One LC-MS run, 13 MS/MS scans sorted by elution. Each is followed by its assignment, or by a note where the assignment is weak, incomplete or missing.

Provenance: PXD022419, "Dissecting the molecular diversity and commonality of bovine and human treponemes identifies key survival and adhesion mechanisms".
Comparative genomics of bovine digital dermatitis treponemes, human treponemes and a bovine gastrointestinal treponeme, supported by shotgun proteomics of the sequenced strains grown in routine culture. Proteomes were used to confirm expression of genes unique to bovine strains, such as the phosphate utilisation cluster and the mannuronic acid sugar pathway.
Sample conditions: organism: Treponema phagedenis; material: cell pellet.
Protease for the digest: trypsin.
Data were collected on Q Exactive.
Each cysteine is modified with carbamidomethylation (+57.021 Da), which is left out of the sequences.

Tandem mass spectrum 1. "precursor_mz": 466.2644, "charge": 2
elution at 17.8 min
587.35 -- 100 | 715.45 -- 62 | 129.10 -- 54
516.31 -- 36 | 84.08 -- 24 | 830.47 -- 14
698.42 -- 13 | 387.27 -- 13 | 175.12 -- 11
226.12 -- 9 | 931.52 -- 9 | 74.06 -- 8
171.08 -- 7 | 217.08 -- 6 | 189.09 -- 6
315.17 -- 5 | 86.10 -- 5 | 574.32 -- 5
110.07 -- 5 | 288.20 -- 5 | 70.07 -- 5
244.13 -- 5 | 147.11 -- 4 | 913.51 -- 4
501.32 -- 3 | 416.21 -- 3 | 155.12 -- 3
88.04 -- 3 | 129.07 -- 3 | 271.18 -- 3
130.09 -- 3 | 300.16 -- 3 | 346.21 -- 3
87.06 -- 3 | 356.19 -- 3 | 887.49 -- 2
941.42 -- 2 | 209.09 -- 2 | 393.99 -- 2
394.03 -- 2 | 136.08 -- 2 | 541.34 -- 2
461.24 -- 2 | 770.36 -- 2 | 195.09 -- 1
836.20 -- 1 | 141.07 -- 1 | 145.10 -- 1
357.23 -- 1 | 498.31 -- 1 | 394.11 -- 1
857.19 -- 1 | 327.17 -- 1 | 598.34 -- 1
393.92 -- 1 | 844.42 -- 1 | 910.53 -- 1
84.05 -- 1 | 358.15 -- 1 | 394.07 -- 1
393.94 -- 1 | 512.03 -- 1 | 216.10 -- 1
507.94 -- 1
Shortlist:
1. TDKAEIVR: 70%
Marked peaks: 175.12 -> y1, 387.27 -> y3, 516.31 -> y4, 587.35 -> y5, 715.45 -> y6, 830.47 -> y7, 217.08 -> b2, 416.21 -> b4, 498.31 -> y4-18, 698.42 -> y6-17, 327.17 -> b3-18, 74.06 -> a1, 189.09 -> a2, 931.52 -> prec, 244.13 -> internal DK, 315.17 -> internal DKA, 84.05 -> Imm-E-18, 84.08 -> Imm-K-17, 86.10 -> Imm-L/I, 88.04 -> Imm-D

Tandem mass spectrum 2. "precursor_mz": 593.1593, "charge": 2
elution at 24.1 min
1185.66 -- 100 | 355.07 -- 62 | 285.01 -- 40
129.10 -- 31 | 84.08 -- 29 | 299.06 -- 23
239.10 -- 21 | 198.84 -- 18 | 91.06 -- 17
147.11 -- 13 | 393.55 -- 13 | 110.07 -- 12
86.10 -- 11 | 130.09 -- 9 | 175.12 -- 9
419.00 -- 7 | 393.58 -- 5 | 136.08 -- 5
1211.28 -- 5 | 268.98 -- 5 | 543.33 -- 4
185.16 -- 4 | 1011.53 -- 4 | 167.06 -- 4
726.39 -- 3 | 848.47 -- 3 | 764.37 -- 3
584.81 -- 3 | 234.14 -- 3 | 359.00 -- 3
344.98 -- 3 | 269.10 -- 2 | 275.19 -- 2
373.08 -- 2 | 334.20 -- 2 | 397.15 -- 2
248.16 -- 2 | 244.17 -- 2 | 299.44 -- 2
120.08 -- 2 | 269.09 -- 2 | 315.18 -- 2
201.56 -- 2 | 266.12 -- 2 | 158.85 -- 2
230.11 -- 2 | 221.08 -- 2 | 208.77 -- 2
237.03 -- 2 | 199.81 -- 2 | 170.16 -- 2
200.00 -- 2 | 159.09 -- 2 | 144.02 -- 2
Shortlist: unidentified

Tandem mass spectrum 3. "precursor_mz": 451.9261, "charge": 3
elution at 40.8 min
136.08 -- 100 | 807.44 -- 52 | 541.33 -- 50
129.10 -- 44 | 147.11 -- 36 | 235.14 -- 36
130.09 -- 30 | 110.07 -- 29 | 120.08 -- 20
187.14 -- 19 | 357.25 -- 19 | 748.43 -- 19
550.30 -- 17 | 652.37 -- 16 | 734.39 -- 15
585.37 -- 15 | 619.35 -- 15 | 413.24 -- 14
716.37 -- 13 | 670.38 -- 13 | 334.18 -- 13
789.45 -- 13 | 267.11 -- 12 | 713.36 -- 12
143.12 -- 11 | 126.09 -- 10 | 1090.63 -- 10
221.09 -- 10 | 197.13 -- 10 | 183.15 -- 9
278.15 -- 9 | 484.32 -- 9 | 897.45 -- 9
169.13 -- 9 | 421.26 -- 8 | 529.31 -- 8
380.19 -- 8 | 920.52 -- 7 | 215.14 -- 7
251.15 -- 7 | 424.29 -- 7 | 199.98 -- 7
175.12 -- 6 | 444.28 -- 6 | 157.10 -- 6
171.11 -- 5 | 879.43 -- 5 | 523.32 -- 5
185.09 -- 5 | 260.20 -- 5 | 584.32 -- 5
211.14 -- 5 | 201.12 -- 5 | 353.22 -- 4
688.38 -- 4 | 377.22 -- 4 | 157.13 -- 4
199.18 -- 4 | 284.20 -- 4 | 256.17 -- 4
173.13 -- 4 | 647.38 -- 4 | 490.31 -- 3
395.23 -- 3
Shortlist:
1. VYGLIHEPSPIK isolated at M+1: 90%
Marked peaks: 147.11 -> y1, 260.20 -> y2, 357.25 -> y3, 444.28 -> y4, 541.33 -> y5, 670.38 -> y6, 807.44 -> y7, 920.52 -> y8, 1090.63 -> y10, 129.10 -> y1-18, 130.09 -> y1-17, 523.32 -> y5-18, 652.37 -> y6-18, 235.14 -> a2, 143.12 -> internal GL-28, 157.10 -> internal PS-28, 171.11 -> internal GL, 183.15 -> internal PI-28, 185.09 -> internal PS, 211.14 -> internal PI, 221.09 -> internal YG, 251.15 -> internal IH, 267.11 -> internal HE, 284.20 -> internal GLI, 334.18 -> internal YGL, 380.19 -> internal IHE, 395.23 -> internal PSPI, 421.26 -> internal GLIH, 110.07 -> Imm-H, 136.08 -> Imm-Y

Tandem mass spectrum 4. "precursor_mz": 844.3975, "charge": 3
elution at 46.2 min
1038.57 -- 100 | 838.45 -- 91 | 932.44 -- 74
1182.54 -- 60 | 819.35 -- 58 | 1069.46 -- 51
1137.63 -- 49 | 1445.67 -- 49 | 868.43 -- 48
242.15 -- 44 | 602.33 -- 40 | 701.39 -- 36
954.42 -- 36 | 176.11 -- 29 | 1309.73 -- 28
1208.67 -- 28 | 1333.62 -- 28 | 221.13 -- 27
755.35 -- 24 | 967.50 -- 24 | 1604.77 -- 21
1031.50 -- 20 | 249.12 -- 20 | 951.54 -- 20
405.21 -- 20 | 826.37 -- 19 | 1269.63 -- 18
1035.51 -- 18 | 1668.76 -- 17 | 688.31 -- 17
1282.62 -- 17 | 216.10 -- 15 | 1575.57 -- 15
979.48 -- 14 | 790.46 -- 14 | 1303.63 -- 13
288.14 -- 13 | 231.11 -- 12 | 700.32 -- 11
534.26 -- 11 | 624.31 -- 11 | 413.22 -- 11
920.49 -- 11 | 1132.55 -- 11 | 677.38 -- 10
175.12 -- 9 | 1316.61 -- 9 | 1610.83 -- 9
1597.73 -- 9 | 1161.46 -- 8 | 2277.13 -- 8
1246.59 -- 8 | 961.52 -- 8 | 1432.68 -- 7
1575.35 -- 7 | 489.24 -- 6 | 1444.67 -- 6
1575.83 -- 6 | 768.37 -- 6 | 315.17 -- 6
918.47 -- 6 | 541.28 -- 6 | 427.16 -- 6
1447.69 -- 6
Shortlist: no peptide assigned
A peptide near this m/z would explain some peaks: FTGSGGANGIATYSNTVIMM(ox)QHEK (3+, m/z 844.06): 249.12 -> b2, 413.22 -> y3, 541.28 -> y4, 688.31 -> y5, 819.35 -> y6, 932.44 -> y7, 1031.50 -> y8, 1132.55 -> y9, 1246.59 -> y10, 1333.62 -> y11, 1597.73 -> y13, 1668.76 -> y14

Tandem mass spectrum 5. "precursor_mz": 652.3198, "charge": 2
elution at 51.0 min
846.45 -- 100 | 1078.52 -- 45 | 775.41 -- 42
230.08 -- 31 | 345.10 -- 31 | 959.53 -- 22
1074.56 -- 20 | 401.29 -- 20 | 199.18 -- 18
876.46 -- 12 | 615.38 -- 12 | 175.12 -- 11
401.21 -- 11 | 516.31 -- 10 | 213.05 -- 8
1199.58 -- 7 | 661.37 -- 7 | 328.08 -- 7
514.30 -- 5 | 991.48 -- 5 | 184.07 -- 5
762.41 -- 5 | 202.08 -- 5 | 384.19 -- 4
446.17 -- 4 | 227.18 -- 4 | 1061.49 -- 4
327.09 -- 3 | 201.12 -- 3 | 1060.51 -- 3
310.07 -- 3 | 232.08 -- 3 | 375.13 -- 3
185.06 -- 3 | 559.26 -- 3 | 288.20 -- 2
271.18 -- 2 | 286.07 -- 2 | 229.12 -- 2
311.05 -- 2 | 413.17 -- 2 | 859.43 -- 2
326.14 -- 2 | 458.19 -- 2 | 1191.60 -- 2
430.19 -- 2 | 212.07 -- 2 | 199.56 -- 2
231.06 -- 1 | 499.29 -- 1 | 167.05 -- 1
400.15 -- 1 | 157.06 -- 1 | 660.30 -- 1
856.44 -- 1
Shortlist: no confident match
A peptide near this m/z would explain some peaks: LISDNTFLPER (2+, m/z 652.85): 175.12 -> y1, 227.18 -> b2, 401.21 -> y3, 514.30 -> y4, 661.37 -> y5, 762.41 -> y6, 876.46 -> y7, 991.48 -> y8, 1078.52 -> y9, 1191.60 -> y10

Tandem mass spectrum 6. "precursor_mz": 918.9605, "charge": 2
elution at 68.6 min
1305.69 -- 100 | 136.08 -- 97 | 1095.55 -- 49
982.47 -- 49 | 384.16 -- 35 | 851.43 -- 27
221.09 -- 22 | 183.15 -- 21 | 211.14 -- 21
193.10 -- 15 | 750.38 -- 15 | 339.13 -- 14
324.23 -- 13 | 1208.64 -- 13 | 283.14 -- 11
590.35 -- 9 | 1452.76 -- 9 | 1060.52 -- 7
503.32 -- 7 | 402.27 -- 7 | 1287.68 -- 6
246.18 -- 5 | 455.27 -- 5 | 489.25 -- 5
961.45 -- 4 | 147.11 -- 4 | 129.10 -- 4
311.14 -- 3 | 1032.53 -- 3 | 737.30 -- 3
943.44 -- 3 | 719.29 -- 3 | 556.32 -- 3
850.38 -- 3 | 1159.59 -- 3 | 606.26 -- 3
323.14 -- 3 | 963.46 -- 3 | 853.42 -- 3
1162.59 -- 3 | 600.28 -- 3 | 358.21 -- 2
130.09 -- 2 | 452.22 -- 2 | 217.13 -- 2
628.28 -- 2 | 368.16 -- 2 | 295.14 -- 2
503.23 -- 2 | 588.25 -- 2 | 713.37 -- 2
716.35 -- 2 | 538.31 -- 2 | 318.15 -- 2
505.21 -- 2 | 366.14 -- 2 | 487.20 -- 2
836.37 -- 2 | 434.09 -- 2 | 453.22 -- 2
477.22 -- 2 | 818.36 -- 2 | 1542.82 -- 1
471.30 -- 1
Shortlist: unidentified

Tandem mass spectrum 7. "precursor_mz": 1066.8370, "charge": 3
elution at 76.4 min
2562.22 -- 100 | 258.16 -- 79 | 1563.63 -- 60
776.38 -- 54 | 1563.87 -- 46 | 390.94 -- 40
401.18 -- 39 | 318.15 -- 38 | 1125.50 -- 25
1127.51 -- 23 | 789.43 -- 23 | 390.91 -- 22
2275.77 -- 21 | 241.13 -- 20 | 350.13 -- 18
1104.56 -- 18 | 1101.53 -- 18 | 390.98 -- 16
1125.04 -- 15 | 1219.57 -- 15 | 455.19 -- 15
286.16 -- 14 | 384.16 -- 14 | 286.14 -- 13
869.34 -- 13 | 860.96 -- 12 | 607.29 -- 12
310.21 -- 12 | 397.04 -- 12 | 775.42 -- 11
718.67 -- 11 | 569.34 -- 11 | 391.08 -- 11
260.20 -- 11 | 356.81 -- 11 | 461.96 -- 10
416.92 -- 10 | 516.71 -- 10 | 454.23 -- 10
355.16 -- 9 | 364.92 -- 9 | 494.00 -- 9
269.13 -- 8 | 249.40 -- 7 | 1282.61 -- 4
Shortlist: not identified

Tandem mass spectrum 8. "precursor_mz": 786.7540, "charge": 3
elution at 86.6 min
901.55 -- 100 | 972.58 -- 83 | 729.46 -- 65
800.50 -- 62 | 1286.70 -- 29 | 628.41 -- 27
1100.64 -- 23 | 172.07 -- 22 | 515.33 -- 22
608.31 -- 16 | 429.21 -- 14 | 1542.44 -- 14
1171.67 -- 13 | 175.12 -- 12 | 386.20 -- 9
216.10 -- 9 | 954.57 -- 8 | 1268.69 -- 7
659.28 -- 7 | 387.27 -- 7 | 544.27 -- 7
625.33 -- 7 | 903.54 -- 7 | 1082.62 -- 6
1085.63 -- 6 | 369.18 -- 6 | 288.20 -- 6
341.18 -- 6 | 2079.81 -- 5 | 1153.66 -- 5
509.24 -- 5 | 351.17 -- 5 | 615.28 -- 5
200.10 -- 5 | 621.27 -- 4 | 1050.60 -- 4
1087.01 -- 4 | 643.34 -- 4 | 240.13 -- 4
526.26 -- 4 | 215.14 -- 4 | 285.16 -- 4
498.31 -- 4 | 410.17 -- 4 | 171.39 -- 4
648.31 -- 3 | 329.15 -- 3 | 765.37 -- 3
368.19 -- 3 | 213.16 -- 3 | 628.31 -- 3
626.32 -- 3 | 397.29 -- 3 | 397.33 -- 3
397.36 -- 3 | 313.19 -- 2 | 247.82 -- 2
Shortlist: unknown

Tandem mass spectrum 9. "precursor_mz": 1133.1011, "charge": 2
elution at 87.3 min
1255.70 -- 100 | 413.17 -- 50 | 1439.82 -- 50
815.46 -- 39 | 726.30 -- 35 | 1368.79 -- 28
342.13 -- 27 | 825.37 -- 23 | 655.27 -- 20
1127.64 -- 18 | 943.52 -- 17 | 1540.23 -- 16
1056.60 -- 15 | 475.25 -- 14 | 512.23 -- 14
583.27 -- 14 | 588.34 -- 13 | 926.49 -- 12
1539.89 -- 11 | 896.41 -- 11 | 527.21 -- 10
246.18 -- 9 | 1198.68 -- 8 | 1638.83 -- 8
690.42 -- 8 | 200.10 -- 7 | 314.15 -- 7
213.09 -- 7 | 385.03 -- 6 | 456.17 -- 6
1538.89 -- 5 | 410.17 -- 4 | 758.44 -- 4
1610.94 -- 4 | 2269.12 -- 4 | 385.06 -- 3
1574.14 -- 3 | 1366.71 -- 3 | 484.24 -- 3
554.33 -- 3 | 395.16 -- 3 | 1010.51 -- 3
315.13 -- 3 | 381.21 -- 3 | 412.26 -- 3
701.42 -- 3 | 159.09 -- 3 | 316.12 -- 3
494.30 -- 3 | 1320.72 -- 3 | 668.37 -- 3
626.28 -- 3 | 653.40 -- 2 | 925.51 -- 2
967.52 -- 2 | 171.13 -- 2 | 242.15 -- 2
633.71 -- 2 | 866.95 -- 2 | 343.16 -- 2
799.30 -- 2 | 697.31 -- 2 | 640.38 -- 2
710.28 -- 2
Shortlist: no confident match

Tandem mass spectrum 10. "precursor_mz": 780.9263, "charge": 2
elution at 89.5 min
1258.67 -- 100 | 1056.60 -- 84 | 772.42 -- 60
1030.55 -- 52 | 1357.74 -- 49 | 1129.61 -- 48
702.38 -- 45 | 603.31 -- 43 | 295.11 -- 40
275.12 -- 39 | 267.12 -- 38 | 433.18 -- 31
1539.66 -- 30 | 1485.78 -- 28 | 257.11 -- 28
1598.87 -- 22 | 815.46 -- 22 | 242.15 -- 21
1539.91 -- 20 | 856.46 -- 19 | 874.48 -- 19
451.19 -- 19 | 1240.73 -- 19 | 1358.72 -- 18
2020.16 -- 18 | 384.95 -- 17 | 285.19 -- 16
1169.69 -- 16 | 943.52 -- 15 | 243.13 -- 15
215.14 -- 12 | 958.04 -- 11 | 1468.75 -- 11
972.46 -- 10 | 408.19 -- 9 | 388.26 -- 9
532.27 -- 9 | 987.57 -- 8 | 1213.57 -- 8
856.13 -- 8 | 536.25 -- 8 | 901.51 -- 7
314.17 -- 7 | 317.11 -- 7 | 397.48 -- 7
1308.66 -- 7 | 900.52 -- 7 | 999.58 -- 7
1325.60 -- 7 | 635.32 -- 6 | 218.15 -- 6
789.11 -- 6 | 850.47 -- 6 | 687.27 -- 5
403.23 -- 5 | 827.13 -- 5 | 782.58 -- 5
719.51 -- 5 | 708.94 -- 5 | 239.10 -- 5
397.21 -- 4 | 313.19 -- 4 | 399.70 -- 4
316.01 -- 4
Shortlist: not identified

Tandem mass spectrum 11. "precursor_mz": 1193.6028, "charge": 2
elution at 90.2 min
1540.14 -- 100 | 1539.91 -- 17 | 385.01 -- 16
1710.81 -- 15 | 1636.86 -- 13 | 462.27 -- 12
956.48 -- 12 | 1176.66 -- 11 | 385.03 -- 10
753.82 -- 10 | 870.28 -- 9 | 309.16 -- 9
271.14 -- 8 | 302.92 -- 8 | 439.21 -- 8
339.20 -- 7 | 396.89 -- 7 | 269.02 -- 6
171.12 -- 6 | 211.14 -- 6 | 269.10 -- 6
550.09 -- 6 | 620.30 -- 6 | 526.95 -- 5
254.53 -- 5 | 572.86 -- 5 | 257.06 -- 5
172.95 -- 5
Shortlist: not identified

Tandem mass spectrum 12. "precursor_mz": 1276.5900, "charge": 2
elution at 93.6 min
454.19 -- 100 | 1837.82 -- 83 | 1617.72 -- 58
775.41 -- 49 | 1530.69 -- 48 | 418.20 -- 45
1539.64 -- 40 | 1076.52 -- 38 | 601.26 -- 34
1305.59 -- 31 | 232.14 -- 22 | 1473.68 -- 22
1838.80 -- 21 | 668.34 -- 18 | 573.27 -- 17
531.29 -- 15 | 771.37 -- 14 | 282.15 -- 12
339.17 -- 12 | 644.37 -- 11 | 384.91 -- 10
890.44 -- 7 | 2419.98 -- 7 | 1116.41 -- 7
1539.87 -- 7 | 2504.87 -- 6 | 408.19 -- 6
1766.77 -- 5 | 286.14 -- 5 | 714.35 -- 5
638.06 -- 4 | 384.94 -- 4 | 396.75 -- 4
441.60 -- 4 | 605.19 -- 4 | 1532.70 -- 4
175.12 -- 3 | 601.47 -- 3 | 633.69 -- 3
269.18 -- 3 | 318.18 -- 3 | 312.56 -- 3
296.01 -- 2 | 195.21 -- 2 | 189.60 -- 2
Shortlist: none found

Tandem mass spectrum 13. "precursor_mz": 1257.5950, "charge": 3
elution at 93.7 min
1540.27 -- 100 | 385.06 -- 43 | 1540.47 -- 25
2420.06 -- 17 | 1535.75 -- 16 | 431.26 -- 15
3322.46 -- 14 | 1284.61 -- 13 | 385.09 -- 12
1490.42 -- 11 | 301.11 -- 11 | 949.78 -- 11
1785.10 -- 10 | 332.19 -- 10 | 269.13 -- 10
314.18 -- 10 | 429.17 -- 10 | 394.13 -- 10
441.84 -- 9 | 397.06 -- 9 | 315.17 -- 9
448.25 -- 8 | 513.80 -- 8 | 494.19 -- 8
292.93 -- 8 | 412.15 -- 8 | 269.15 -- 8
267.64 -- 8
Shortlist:
1. GNEQVQYSSWTQIVEQMEVHLNNAYDLYVQGK: 60%
Marked peaks: 332.19 -> y3, 431.26 -> y4, 1284.61 -> y11, 301.11 -> b3, 429.17 -> b4, 314.18 -> y3-18, 315.17 -> y3-17, 412.15 -> b4-17